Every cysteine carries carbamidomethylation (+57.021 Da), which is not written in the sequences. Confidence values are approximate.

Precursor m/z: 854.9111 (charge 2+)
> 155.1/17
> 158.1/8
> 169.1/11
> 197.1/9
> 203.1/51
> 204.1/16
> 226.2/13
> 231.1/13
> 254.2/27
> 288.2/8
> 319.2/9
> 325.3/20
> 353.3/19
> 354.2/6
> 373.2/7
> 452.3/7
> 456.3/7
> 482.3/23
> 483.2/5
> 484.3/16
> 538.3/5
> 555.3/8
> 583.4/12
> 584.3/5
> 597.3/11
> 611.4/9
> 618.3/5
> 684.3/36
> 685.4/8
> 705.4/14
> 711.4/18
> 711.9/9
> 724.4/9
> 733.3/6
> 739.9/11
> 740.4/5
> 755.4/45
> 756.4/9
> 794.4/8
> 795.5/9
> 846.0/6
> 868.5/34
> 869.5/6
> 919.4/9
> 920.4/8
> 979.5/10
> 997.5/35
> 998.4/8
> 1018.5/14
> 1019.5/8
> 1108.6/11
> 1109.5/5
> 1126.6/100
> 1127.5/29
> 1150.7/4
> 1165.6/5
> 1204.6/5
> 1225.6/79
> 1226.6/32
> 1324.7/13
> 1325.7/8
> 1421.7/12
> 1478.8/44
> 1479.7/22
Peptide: MVGPVVEELASDYDGK (0.99)
Formula: C74H117N17O27S
Theoretical neutral mass: 1707.8026 Da
Cleavages seen: 12 of 15
Order not fixed by the main ion series: M1-V2, D14-K16
What each peak is:
y10	1126.6
y11	1225.6
a2	203.1
y7	755.4
y14	1478.8
y6	684.3
y9	997.5
y8	868.5
y11 13C	1226.6
y10 13C	1127.5
y4	482.3
y14 13C	1479.7
y13++	711.4
b5	484.3
y12	1324.7
b2	231.1
y13	1421.7
b6	583.4
y5	597.3
y14++	739.9
y10-H2O	1108.6
y9-H2O	979.5
y7 13C	756.4
y3	319.2
b3	288.2
y12 13C	1325.7
y6 13C	685.4
y9 13C	998.4
a5	456.3
y8 13C	869.5
precursor-H2O++	846.0
b6 13C	584.3
y4 13C	483.2

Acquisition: The sample was prepared from Nitrosopumilus maritimus SCM1. The sample: strain: SCM1; material: whole cells; medium: trace metal clean medium with 1 mM ammonia. For digestion, trypsin was used. Tandem mass spectra were obtained on Orbitrap Fusion. The fragment scans are low resolution (about ±0.5 m/z).